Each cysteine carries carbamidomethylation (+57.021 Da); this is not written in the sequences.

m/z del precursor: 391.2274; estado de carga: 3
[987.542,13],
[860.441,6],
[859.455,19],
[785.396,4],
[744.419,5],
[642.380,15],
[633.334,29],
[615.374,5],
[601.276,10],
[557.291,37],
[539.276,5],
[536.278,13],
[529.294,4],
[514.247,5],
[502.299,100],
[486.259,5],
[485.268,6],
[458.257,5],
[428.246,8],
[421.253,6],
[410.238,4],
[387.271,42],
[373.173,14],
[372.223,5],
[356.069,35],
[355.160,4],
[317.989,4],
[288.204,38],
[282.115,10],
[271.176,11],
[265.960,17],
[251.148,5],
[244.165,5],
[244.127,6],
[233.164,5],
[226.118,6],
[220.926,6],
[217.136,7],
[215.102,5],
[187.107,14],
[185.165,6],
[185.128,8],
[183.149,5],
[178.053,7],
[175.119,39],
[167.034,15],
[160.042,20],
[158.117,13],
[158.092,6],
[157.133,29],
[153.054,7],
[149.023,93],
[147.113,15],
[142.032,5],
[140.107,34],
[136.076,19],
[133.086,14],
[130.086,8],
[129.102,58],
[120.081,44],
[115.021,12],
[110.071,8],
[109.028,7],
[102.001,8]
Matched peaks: a(2) (157.133), y(1)-NH3 (158.092), y(1) (175.119), b(2) (185.128), y(2)-NH3 (271.176), y(2) (288.204), internal KDE-H2O (355.160), internal KDE (373.173), y(3) (387.271), b(4)-H2O (410.238), b(4) (428.246), y(4)-NH3 (485.268), y(4) (502.299), a(5) (529.294), b(5)-H2O (539.276), b(5) (557.291), y(5) (615.374), y(6) (744.419), b(7) (785.396), y(7) (859.455), y(8) (987.542)
ID: ALKDEIDVLR [confident]
Mods: none
Molecular formula: C51H90N14O17
Calculated monoisotopic mass: 1170.6608 Da
Share of listed intensity explained: 39%
Bonds covered: 8 of 9
Protein match: Protein Hook homolog 1 (Hook1, Q8BIL5)
Position in protein: 301-310
Neutral mass: 1170.660 Da

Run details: Derived from Mus musculus. Sample details: material: testis; genotype: Dnali1 knockout; treatment: anti-DNALI1 immunoprecipitation; extract: anti-DNALI1 immunoprecipitate; method: Orbitrap Fusion HCD DDA. Protein cleavage by trypsin. Fragment m/z values are singly charged equivalents where a charge could be assigned, and as recorded otherwise.